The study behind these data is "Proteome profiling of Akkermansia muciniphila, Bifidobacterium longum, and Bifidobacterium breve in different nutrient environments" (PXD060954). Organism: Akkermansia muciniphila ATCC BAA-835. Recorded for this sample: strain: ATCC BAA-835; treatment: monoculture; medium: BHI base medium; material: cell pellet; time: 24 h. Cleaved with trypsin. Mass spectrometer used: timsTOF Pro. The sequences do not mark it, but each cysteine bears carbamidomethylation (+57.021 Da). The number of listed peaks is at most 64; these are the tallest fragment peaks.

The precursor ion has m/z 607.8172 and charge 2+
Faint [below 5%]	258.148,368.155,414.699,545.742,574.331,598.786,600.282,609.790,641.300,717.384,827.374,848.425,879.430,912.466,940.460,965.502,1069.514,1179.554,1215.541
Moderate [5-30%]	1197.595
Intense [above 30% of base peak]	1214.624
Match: GRPGGSEWIQK, 0.90
Molecular formula: C53H83N17O16 | Precursor error: -0.4 ppm | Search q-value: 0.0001 | Protein match: alpha-L-fucosidase (Amuc_0010, B2UL68) | Residues: 117-127 | Residues whose order the peaks leave open: G1-E7, Q10-K11
Explained peaks: 258.15 = y2-NH3; 574.33 = y4; 641.30 = b7; 827.37 = b8; 912.47 = a9; 940.46 = b9; 1214.62 = precursor